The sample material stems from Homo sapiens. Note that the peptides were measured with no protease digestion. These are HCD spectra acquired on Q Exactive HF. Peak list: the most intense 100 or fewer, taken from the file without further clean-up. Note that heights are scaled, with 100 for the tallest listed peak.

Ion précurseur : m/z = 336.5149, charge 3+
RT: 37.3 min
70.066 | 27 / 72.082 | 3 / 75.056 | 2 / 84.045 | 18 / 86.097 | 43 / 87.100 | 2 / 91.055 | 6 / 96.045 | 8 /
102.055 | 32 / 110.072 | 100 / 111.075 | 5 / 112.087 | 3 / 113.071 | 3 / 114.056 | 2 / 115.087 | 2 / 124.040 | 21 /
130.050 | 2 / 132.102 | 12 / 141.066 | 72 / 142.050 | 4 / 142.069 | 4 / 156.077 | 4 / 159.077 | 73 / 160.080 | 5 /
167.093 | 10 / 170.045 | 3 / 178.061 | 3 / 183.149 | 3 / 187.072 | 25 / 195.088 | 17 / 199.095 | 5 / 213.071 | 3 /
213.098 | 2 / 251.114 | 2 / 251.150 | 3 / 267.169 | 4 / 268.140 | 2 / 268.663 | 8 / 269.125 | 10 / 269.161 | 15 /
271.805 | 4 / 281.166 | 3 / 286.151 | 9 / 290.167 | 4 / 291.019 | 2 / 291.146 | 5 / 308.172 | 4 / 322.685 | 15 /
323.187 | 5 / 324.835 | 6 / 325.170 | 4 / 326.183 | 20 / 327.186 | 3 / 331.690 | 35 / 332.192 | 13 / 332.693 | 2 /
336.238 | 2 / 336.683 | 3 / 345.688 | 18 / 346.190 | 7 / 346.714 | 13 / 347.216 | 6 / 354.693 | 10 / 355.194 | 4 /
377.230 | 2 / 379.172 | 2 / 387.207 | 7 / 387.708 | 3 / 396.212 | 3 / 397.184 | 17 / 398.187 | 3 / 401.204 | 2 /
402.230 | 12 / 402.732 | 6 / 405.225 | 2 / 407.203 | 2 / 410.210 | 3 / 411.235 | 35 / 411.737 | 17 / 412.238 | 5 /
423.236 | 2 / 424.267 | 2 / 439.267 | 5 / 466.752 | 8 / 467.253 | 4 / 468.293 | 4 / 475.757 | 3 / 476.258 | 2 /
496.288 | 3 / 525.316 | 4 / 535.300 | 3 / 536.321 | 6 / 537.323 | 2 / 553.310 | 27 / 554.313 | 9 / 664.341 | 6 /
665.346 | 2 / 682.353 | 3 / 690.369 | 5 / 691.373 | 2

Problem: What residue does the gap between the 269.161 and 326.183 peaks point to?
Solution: Here the gap is 57.022, a match for glycine (G) with its residue mass of 57.021.

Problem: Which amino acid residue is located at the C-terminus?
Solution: L/I, leucine or isoleucine.

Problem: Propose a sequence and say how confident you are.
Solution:
* GEERPIGHL, 99%

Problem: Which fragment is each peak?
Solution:
| m/z | ion |
|---|---|
| 110.072 | immonium H |
| 159.077 | a2+ |
| 86.097 | immonium L/I |
| 411.235 | y7++ |
| 102.055 | immonium E |
| 70.066 | immonium P |
| 187.072 | b2+ |
| 326.183 | y3+ |
| 84.045 | immonium E-H2O |
| 195.088 | internal GH |
| 411.737 | y7++ iso1 |
| 269.161 | y2+ |
| 346.714 | y6++ |
| 132.102 | y1+ |
| 402.230 | y7-H2O++ |
| 167.093 | internal GH-CO |
| 286.151 | internal ER |
| 268.663 | y5++ |
| 466.752 | y8-H2O++ |
| 536.321 | y5+ |
| 664.341 | b6-H2O+ |
| 347.216 | y6++ iso1 |
| 402.732 | y7-H2O++ iso1 |
| 111.075 | immonium H iso1 |
| 439.267 | y4+ |
| 160.080 | a2+ iso1 |
| 412.238 | y7++ iso2 |
| 467.253 | y8-H2O++ iso1 |
| 308.172 | y3-H2O+ |
| 496.288 | internal ERPI |
| 251.150 | y2-H2O+ |
| 682.353 | b6+ |
| 475.757 | y8++ |
| 327.186 | y3+ iso1 |
| 112.087 | immonium R-NH3 |
| 665.346 | b6-H2O+ iso1 |
| 268.140 | internal ER-H2O |
| 405.225 | internal PIGH |
| 537.323 | y5+ iso1 |
| 424.267 | internal RPIG |
| 87.100 | immonium L/I iso1 |
| 476.258 | y8++ iso1 |

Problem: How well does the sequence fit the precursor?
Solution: The computed m/z is 336.5138; the error is therefore +3.2 ppm.

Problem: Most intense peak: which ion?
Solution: You are looking at immonium H at m/z 110.072, which corresponds to the immonium ion of histidine.